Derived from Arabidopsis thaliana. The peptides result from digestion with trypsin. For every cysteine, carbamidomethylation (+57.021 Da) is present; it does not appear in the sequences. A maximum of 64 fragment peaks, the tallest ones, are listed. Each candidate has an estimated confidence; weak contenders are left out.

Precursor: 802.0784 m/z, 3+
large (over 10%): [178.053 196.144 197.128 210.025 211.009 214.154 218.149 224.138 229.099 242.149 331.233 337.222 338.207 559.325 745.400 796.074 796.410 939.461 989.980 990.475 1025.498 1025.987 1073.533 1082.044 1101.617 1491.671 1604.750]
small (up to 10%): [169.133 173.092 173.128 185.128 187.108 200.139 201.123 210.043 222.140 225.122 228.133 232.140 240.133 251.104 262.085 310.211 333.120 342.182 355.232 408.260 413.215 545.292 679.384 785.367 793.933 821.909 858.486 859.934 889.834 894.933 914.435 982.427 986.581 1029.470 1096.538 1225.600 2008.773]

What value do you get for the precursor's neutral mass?
Neutral mass: 2403.213 Da; formula: (m/z − 1.00728) × 3.

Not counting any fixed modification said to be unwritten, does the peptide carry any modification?
Nope.

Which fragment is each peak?
173.092 [int(AT)] | 185.128 [int(IA)] | 200.139 [y2-H2O+] | 201.123 [y2-NH3+] | 214.154 [a2+] | 218.149 [y2+] | 224.138 [b2-H2O+] | 225.122 [b2-NH3+] | 229.099 [int(PM)] | 242.149 [b2+] | 262.085 [int(TC)] | 331.233 [y3+] | 333.120 [int(ATC)] | 337.222 [b3-H2O+] | 338.207 [b3-NH3+] | 342.182 [int(PML)] | 355.232 [b3+] | 408.260 [b4-H2O+] | 559.325 [y5+] | 679.384 [y11++] | 745.400 [y6+] | 796.074 [p-H2O+++] | 796.410 [p-H2O+++ 13C] | 858.486 [y7+] | 939.461 [y15++] | 986.581 [y8+] | 989.980 [y16++] | 990.475 [y16++ 13C] | 1025.498 [y17++] | 1073.533 [y18-NH3++] | 1082.044 [y18++] | 1101.617 [y9+]

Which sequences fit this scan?
QIIATCMNDQKDKLWPMLAK (prob. 99%)

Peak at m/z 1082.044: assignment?
The annotation at m/z 1082.044 is y18++, which stands for the last 18 residues (IATCMNDQKDKLWPMLAK), charge 2+.

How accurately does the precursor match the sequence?
Calculated m/z: 802.0777; error: +0.9 ppm.

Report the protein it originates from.
Elongation factor 2 (LOS1, Q9ASR1), residues 281 to 300.

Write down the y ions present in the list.
y2, y3, y5, y6, y7, y8, y9, y11, y15, y16, y17 and y18.